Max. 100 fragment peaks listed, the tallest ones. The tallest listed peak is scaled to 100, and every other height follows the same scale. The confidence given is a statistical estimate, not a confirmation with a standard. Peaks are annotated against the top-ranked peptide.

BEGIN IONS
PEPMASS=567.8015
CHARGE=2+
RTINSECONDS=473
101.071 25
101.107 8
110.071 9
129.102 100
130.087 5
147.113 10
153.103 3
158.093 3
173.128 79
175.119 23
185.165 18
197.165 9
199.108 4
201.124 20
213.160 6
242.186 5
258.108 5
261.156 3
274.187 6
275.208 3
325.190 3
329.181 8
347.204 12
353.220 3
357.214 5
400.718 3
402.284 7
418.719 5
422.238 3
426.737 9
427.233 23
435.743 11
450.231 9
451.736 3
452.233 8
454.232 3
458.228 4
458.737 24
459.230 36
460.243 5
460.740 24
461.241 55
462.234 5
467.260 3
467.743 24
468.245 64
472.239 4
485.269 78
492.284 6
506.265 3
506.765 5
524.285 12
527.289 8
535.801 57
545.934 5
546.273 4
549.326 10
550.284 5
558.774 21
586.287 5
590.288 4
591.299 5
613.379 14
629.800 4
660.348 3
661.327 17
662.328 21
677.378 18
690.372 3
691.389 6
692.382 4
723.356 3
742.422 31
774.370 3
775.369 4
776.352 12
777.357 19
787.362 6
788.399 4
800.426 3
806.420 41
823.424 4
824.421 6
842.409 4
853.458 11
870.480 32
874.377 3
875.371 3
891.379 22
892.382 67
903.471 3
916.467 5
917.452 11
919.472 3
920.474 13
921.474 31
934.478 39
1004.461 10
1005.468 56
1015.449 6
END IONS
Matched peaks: 175.12 y1 +R, 274.19 y2 +V, 402.28 y3 +K, 549.33 y4 +M[Oxidation], 677.38 y5 +Q, 806.42 y6 +E, 934.48 y7 +Q, 467.74 y7++, 524.29 y8++ +L, 201.12 b2 +SL, 329.18 b3 +Q, 458.23 b4 +E, 586.29 b5 +Q, 158.09 y1-NH3, 613.38 y5-CH4SO, 660.35 y5-NH3, 742.42 y6-CH4SO, 788.40 y6-H2O, 870.48 y7-CH4SO, 916.47 y7-H2O, 917.45 y7-NH3, 435.74 y7-CH4SO++, 458.74 y7-H2O++, 459.23 y7-NH3++, 492.28 y8-CH4SO++, 472.24 b8-NH3++, 173.13 a2, 535.80 precursor-CH4SO++, 101.07 imm Q, 101.11 imm K
Suggested sequence: SLQEQM[Oxidation]KVR
ID confidence: confident, 99%
Elemental formula: C46H83N15O16S; Theoretical neutral mass: 1133.5863 Da; Explained intensity: 38%; Cleavages seen: 8 of 8; Stretches of unproven order: none
Likely also present: KLDDAQDATR, charge 2, m/z 566.78; its peaks: 242.19 b2, 347.20 y3, 357.21 b3, 462.23 y4, 590.29 y5, 661.33 y6, 776.35 y7, 891.38 y8, 1004.46 y9

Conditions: The sample was obtained from Akkermansia muciniphila ATCC BAA-835. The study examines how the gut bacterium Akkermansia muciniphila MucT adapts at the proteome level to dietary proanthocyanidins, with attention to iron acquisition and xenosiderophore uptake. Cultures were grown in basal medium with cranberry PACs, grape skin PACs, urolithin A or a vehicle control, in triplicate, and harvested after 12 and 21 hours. Experimental condition: strain: MucT (ATCC BAA-835); material: cells; medium: basal medium; treatment: vehicle control; time: 12 h. Proteolysis: trypsin. Instrument and fragmentation method: Orbitrap Exploris 480, HCD.